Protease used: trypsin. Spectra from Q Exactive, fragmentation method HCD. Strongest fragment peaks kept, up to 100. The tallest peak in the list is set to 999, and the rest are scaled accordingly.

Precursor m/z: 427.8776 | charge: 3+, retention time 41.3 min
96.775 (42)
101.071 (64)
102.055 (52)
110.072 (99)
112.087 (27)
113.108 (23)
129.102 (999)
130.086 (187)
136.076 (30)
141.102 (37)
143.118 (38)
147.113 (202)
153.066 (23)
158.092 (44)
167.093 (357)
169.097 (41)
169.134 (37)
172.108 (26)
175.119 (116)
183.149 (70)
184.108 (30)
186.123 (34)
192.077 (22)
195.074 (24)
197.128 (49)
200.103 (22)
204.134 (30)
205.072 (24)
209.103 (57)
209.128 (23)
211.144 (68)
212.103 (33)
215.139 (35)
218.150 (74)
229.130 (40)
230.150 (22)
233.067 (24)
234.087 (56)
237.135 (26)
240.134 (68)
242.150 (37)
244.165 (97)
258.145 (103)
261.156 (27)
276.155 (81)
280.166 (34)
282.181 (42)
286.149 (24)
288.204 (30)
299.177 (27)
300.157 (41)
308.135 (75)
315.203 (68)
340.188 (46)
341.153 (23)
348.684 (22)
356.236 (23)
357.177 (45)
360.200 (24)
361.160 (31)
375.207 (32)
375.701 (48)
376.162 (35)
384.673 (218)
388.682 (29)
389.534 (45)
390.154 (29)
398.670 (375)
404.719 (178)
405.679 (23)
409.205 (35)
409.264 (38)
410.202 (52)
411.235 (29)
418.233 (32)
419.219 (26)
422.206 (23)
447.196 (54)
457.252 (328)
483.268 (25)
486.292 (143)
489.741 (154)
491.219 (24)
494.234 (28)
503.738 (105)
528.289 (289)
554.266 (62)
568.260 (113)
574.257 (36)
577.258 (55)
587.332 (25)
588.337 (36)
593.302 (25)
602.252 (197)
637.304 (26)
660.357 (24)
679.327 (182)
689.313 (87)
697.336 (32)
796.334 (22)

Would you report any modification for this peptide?
Yes. Mods: carbamidomethylation on H6.

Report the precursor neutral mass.
1280.611 Da [(m/z − 1.00728) × 3].

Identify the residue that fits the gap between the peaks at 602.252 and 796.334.
The separation is 194.082, consistent with histidine (H) with carbamidomethylation at residue mass 194.080.

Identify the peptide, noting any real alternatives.
DRDSQH[Carbamidomethyl]PIEK
Reliability: 0.90
Also possible: none found

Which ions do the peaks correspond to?
* 147.11 = y1
* 276.16 = y2
* 486.29 = y4
* 404.72 = y6++
* 389.53 = y9+++
* 602.25 = b5
* 796.33 = b6
* 398.67 = b6++
* 447.20 = b7++
* 503.74 = b8++
* 568.26 = b9++
* 129.10 = y1-H2O
* 130.09 = y1-NH3
* 258.15 = y2-H2O
* 390.15 = b6-NH3++
* 574.26 = a5
* 422.21 = precursor-NH3+++
* 340.19 = PIE internal
* 101.07 = immonium Q
* 102.06 = immonium E
* 110.07 = immonium H
* 112.09 = immonium R-NH3